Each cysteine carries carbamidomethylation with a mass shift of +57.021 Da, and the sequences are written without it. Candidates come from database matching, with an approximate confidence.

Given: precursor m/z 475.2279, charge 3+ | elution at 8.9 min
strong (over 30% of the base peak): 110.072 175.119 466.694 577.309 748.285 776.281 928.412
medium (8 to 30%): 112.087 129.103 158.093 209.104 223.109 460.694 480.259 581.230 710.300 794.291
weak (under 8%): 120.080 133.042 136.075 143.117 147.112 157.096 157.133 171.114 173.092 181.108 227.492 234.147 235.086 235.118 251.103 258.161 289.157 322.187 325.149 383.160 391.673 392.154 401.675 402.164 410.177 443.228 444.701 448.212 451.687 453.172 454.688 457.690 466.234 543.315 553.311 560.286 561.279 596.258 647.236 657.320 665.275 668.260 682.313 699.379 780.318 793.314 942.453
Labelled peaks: 175.119 (y1 +R) | 480.259 (y4 +GTF) | 577.309 (y5 +P) | 289.157 (y5++) | 942.453 (y8 +NNH) | 209.104 (b2 +HA) | 322.187 (b3 +I) | 596.258 (b5 +CN) | 710.300 (b6 +N) | 158.093 (y1-NH3) | 560.286 (y5-NH3) | 181.108 (a2) | 682.313 (a6) | 110.072 (immonium H) | 112.087 (immonium R-NH3) | 120.080 (immonium F) | 133.042 (immonium C(cam))
Call: HAICNNHPGTFR (confidence 99%)
Chemical formula: C60H90N22O17S
Error: +3.1 ppm
Explained intensity: 38%
Bonds covered: 8 of 11
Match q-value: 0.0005
Source protein: Nidogen-1 (NID1, A6QNS6)
Protein positions: 721-732
Species: Bos taurus
Specificity: one end was not made by the enzyme

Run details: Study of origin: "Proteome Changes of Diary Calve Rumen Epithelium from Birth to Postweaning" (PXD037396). The specimen is from Bos taurus. Conditions of this sample: strain: Holstein; material: rumen epithelium. Protease for the digest: trypsin. MS2 spectra: HCD, acquired on Q Exactive HF.